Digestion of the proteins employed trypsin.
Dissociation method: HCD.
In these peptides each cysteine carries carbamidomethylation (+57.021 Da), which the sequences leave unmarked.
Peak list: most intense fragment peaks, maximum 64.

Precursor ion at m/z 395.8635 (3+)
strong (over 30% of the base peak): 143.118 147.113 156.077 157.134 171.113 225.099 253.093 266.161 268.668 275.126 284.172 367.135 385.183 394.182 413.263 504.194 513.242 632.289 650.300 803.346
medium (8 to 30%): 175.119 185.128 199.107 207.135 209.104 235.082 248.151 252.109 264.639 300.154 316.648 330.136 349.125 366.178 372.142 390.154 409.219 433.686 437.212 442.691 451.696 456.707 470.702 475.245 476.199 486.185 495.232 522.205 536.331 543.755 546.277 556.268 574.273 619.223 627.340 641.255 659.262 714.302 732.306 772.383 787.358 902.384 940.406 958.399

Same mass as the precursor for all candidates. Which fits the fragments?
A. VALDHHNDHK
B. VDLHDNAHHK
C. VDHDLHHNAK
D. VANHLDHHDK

Candidate A, VALDHHNDHK.

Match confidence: 99%
Annotated peaks:
- 143.118: a2
- 147.113: y1
- 171.113: b2
- 266.161: y2-H2O
- 284.172: y2
- 300.154: int. ALD
- 316.648: y5-H2O++
- 366.178: int. LDH
- 367.135: int. HND
- 385.183: y6-H2O++
- 390.154: int. DHH
- 394.182: y6++
- 437.212: int. ALDH
- 442.691: y7-H2O++
- 451.696: y7++
- 495.232: y4-H2O
- 504.194: int. DHHN
- 513.242: y4
- 543.755: y9++
- 632.289: y5-H2O
- 650.300: y5
- 787.358: y6
- 902.384: y7